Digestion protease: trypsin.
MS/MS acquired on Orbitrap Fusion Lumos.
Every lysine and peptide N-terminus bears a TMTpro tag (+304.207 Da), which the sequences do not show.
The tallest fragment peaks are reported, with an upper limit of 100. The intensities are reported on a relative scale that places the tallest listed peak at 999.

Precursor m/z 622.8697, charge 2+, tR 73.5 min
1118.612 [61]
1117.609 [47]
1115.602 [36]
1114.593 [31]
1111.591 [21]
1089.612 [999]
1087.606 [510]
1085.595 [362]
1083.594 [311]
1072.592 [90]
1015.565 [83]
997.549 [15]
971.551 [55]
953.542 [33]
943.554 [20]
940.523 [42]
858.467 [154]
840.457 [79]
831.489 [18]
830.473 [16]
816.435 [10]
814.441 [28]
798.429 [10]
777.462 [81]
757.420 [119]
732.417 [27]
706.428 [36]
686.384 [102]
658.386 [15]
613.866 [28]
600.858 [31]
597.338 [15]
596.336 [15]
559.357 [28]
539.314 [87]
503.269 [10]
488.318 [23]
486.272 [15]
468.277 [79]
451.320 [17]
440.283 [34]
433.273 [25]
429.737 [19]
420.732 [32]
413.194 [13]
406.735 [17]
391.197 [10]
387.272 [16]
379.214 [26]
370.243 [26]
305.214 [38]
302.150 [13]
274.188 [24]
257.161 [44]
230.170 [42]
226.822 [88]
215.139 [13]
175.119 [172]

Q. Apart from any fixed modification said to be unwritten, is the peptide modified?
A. The answer is no.

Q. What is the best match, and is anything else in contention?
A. YAFATLVR
Reliability: 99%

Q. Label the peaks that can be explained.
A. 175.119 (y1) | 257.161 (y2-NH3) | 274.188 (y2) | 305.214 (tag ion) | 370.243 (y3-NH3) | 387.272 (y3) | 391.197 (int AFAT) | 440.283 (a1) | 468.277 (b1) | 488.318 (y4) | 539.314 (b2) | 559.357 (y5) | 613.866 (parent-H2O 2+) | 658.386 (a3) | 686.384 (b3) | 706.428 (y6) | 757.420 (b4) | 777.462 (y7) | 830.473 (a5) | 840.457 (b5-H2O) | 858.467 (b5) | 943.554 (a6) | 953.542 (b6-H2O) | 971.551 (b6)

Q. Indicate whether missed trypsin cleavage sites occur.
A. None.

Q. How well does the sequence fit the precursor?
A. The computed m/z is 622.8698; the error is therefore -0.1 ppm.

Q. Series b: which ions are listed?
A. b1, b2, b3, b4, b5 and b6.